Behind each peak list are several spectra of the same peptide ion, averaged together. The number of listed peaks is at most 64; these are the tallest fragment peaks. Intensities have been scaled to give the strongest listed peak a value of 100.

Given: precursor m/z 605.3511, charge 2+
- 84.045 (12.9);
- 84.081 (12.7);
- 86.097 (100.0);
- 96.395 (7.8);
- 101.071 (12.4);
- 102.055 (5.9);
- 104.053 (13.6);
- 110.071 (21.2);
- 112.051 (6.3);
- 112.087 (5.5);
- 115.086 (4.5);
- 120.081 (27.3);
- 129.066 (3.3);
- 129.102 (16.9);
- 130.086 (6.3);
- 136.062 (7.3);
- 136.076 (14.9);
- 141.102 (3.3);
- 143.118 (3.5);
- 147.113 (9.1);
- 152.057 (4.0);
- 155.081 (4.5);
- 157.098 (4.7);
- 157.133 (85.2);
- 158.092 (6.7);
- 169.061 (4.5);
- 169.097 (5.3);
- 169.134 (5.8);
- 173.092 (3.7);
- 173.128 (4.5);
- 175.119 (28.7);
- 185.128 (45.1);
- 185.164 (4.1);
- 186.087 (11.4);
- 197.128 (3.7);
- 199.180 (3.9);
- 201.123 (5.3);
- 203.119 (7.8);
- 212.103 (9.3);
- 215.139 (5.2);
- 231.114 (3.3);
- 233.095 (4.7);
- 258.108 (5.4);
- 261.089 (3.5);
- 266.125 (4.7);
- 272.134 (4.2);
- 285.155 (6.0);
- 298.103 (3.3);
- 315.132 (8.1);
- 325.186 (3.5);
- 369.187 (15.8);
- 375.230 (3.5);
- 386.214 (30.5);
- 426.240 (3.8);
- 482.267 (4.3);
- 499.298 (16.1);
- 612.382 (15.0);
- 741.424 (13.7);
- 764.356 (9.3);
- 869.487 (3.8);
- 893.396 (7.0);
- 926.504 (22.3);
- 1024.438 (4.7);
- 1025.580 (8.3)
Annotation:
| m/z | ion |
|---|---|
| 84.05 | imm E-H2O |
| 86.10 | imm L/I |
| 101.07 | imm Q |
| 102.06 | imm E |
| 112.09 | imm R-NH3 |
| 129.10 | internal VG-CO |
| 157.10 | internal VG |
| 157.13 | a2 |
| 158.09 | y1-NH3 |
| 175.12 | y1 |
| 185.13 | b2 |
| 186.09 | internal GQ |
| 212.10 | internal PN |
| 258.11 | internal QE |
| 272.13 | y2-NH3 |
| 285.16 | internal VGQ |
| 315.13 | internal GQE |
| 325.19 | internal LPN |
| 369.19 | y3-NH3 |
| 386.21 | y3 |
| 426.24 | y7-H2O++ |
| 482.27 | y4-NH3 |
| 499.30 | y4 |
| 612.38 | y5 |
| 741.42 | y6 |
| 869.49 | y7 |
| 926.50 | y8 |
| 1025.58 | y9 |
Proposed sequence: AIVGQEILPNR (99%)
Modified residues: none; Elemental formula: C53H92N16O16; Explained intensity: 67%; Order not shown by the fragments: A1-I2, P9-N10

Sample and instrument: Taxon: Escherichia coli. The experiment used HCD for fragmentation.